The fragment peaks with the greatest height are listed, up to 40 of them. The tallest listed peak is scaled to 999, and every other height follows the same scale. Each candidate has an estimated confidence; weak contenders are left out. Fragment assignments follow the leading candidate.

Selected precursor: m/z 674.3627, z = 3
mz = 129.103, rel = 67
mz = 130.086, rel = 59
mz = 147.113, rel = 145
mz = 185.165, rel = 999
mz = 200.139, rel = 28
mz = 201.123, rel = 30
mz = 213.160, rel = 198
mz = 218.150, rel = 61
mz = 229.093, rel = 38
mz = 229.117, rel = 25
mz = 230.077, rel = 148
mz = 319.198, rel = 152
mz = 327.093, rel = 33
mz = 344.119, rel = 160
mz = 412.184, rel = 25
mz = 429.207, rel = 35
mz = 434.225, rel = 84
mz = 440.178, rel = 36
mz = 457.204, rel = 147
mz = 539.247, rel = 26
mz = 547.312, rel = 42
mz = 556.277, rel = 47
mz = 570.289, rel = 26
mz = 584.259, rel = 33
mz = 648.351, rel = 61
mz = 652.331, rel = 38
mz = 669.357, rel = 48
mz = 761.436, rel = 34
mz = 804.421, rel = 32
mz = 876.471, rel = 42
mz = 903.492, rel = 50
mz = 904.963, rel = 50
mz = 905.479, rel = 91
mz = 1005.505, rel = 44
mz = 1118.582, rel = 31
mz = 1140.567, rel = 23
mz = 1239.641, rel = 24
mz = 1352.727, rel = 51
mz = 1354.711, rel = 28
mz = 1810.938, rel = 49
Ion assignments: none
Call: none found
Observed mass: 2020.066 Da

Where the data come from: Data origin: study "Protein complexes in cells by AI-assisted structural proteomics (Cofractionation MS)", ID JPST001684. Species sampled: Bacillus subtilis subsp. subtilis str. 168. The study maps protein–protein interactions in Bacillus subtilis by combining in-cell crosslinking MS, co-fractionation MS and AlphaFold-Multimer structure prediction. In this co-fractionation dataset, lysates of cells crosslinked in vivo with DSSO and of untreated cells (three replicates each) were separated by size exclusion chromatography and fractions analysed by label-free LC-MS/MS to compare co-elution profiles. Protein cleavage by trypsin. The data come from Q Exactive.